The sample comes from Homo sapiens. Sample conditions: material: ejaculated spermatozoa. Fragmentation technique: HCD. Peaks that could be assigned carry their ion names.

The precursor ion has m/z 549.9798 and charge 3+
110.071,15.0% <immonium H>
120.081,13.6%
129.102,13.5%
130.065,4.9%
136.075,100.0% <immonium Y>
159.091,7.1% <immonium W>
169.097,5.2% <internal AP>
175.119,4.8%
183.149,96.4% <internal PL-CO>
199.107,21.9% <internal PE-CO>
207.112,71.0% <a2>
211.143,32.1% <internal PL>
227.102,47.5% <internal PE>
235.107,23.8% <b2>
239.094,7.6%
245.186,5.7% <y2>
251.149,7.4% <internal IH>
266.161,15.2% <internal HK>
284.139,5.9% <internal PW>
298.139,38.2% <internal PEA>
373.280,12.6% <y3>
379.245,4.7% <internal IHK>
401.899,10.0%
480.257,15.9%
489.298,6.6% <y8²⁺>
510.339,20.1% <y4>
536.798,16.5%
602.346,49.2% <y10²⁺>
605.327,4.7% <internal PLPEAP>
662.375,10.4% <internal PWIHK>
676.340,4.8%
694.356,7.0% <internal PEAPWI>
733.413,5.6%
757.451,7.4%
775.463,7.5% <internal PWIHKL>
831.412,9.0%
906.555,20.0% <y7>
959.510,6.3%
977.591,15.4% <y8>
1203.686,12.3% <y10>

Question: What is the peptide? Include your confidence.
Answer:
  YAPLPEAPWIHKLL (0.99)